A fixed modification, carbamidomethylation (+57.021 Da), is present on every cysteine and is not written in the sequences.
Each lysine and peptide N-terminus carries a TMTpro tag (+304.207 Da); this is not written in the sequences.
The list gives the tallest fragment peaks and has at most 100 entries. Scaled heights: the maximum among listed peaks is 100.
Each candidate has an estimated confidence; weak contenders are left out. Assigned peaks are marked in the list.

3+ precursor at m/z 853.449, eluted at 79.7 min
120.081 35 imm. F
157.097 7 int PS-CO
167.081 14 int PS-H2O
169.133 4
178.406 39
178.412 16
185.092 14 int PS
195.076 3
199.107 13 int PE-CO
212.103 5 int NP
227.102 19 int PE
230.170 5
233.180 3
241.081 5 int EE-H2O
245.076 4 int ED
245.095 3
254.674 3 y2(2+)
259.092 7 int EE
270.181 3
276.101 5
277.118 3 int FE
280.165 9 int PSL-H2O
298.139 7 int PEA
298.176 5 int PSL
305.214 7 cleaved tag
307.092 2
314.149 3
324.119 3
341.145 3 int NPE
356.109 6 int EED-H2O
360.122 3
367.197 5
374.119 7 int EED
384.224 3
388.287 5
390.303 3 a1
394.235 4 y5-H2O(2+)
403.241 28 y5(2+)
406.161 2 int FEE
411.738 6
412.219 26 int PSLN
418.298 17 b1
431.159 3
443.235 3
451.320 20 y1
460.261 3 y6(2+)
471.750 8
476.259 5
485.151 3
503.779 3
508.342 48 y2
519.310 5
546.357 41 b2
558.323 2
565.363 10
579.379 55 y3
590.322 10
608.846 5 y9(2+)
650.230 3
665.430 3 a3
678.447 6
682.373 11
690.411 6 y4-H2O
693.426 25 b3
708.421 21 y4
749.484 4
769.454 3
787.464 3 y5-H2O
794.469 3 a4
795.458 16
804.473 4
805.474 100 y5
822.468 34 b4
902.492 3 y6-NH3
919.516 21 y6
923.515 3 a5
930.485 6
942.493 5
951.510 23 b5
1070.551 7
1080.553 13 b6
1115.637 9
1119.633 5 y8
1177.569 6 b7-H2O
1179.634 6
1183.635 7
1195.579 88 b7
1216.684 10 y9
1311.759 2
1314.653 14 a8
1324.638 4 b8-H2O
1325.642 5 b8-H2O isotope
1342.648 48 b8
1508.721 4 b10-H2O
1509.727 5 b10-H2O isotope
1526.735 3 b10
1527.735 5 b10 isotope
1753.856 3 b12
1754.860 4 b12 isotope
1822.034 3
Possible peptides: {"LQFEEEDFPSLNPEAGK": "almost certain, 99%"}
Modifications: only the fixed ones
Chemical formula: C103[13C]14H178N22[15N]4O37
Bond coverage: 16 of 16
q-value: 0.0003
Source protein: Vasculin-like protein 1 (GPBP1L1, Q9HC44)
Taxon: Homo sapiens
Measured neutral mass: 2557.325 Da
Order not fixed by the main ion series: none

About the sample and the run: The sample was taken from Homo sapiens. Experimental condition: strain: HCT116; material: cell lysate; extract: soluble fraction after 48-58 °C heat gradient; multiplexed treatments: water control, O-acetyl-ADP-ribose, ADP-ribose, nicotinamide, NAD, AMP (1 mM each). Digestion enzyme: trypsin. The instrument in this experiment was Orbitrap Fusion Lumos; ions were fragmented by HCD.